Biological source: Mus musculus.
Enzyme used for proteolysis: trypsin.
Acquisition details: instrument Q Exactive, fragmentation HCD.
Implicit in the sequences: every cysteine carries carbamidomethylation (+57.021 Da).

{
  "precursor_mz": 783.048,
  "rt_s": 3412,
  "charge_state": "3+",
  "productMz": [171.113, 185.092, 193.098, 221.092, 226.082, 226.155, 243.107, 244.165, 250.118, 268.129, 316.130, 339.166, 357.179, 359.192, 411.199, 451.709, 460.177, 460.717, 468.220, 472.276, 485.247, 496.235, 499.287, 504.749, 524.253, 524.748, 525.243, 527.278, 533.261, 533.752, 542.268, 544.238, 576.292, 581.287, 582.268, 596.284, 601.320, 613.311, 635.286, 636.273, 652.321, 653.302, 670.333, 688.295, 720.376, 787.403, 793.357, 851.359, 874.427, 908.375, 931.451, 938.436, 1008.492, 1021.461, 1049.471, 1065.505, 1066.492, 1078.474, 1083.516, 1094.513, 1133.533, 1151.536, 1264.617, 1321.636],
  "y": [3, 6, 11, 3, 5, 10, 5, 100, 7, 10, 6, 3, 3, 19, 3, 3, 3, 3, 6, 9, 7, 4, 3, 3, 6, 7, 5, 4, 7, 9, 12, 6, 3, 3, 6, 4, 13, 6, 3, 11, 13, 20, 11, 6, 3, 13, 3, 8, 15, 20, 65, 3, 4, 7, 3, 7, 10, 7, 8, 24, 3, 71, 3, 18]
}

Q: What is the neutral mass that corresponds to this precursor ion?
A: In daltons, 2346.122, from (m/z − 1.00728) × 3.

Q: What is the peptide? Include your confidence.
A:
1. QNK[GG]NAPSTAGLGYGSWEIDPK | high

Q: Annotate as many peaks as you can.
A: 171.113 int. GL; 185.092 int. PS; 193.098 int. GY-CO; 221.092 int. GY; 226.082 b2-NH3; 226.155 y2-H2O; 243.107 b2; 244.165 y2; 316.130 int. WE; 357.179 int. APST; 359.192 y3; 468.220 b3-NH3; 472.276 y4; 485.247 b3; 504.749 b9-H2O²⁺; 527.278 int. PSTAGL; 533.261 b10-H2O²⁺; 533.752 b10-NH3²⁺; 542.268 b10²⁺; 544.238 int. WEID; 582.268 b4-NH3; 601.320 y5; 652.321 b5-H2O; 653.302 b5-NH3; 670.333 b5; 787.403 y6; 874.427 y7; 931.451 y8; 938.436 b17²⁺; 1008.492 b9-H2O; 1065.505 b10-H2O; 1066.492 b10-NH3; 1083.516 b10; 1094.513 y9; 1133.533 y10-H2O; 1151.536 y10; 1264.617 y11; 1321.636 y12

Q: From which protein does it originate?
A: Tyrosine-protein kinase BTK (Btk, P35991), residues 380 to 400.

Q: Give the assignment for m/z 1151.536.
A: m/z 1151.536 is assigned as y10, that is, the last 10 residues (GYGSWEIDPK), charge 1+.

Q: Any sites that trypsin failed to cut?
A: It has none.

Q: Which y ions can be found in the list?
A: y2, y3, y4, y5, y6, y7, y8, y9, y10, y11 and y12.